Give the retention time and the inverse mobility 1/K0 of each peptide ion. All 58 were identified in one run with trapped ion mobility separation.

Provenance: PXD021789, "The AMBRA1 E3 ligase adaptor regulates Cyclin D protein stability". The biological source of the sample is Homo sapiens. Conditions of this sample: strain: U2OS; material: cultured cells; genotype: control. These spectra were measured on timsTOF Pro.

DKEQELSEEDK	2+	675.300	1.3	0.951
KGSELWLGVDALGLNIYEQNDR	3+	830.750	31.5	0.988
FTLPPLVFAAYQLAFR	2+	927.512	45.7	1.114
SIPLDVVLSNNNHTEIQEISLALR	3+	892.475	32.8	1.133
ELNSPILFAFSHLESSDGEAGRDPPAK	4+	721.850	30.0	0.991
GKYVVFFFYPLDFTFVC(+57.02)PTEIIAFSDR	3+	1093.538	45.2	1.084
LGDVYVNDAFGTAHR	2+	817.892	18.1	1.097
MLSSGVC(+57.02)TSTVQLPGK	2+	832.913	18.2	1.077
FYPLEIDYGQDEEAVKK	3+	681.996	22.0	0.903
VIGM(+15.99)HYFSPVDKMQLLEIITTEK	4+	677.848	30.4	0.893
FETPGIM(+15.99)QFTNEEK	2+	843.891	20.0	1.070
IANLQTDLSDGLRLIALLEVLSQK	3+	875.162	46.9	0.972
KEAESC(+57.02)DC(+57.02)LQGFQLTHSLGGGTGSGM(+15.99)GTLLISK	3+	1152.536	23.6	1.118
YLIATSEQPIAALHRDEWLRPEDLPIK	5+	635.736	27.7	0.953
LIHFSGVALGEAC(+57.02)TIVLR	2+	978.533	27.9	1.202
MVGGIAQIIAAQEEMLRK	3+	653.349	31.1	0.903
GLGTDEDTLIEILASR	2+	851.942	33.2	1.095
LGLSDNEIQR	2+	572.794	13.4	0.893
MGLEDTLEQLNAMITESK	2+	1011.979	37.4	1.175
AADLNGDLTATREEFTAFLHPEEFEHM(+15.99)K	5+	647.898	29.7	0.909
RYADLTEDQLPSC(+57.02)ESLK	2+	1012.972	17.7	1.170
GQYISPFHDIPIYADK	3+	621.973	23.9	0.854
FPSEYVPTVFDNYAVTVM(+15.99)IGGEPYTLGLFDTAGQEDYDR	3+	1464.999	43.1	1.235
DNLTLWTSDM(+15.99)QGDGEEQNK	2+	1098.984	19.9	1.201
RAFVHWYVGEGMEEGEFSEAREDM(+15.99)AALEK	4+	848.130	22.3	1.103
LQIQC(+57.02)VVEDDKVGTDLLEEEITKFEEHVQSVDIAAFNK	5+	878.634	39.6	1.029
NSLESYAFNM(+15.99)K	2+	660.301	16.2	0.962
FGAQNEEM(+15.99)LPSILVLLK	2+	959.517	35.4	1.165
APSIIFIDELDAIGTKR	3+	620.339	30.7	0.911
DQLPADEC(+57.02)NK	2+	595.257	4.7	0.901
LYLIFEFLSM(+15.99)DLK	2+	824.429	41.7	1.112
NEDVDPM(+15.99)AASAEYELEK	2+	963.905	16.7	1.141
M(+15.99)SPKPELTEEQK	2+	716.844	5.8	0.992
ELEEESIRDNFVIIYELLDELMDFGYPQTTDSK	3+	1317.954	47.0	1.237
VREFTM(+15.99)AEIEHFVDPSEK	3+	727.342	21.6	0.970
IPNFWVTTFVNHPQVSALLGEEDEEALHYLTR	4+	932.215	38.1	1.156
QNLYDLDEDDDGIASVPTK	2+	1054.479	21.3	1.224
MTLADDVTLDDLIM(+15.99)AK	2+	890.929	30.0	1.151
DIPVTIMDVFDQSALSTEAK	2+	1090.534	36.2	1.231
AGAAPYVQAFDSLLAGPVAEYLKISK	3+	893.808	41.5	1.011
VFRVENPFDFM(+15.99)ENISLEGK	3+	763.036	28.2	0.924
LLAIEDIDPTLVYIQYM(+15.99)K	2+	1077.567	34.1	1.246
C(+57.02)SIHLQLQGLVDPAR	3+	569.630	23.2	0.856
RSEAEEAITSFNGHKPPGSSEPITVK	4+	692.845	17.1	0.942
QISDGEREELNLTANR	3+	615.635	13.9	0.905
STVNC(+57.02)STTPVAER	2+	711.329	7.3	0.964
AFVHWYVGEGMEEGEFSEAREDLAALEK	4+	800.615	29.8	1.030
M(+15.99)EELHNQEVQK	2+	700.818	1.5	0.985
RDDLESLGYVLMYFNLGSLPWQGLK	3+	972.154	45.2	1.037
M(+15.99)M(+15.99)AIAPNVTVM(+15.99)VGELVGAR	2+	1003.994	26.5	1.182
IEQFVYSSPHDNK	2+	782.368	11.9	1.071
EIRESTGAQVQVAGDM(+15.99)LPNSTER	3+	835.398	15.0	0.950
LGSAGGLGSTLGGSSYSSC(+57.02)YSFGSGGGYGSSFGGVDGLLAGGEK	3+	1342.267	31.1	1.164
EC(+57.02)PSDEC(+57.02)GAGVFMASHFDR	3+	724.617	19.9	1.023
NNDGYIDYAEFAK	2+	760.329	20.4	1.042
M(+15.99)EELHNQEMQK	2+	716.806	3.1	0.980
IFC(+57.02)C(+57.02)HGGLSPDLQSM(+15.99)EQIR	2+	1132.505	18.3	1.200
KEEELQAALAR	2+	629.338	11.3	0.943